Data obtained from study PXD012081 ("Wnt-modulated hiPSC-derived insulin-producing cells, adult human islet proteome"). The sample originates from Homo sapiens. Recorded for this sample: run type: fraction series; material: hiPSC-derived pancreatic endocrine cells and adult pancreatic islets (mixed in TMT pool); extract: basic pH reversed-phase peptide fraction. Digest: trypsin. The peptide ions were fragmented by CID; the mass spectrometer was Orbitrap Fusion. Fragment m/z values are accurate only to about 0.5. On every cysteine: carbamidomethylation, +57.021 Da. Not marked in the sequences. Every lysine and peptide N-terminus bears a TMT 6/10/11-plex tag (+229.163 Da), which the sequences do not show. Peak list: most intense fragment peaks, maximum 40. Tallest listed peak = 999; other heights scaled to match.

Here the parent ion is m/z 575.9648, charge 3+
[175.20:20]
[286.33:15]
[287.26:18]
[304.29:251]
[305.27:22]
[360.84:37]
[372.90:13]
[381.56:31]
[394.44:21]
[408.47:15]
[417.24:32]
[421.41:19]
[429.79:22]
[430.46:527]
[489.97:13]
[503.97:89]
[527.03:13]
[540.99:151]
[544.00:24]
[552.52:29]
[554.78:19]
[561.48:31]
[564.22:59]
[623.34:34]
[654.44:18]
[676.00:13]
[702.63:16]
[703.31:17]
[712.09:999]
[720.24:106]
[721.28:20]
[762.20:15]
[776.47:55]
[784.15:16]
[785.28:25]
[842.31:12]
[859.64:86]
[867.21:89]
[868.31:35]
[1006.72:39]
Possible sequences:
* RGTVTDFPGFDER [99%]
Modifications: only the fixed ones
Precursor mass error: +2.4 ppm
Bonds covered: 5 of 12
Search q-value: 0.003
Protein match: Annexin A5 (ANXA5, P08758)
Location: 6-18
Taxon: Homo sapiens
Specificity: one end was not made by the enzyme
Explained peaks: y1 (175.20), y2 (304.29), y6²⁺ (360.84), b6²⁺ (430.46), b7²⁺ (503.97), b8²⁺ (552.52), y5 (623.34), b11²⁺ (712.09), y6 (720.24), y6 M+1 (721.28), b12²⁺ (776.47), b6 (859.64), y7 (867.21), y7 M+1 (868.31), b7 (1006.72)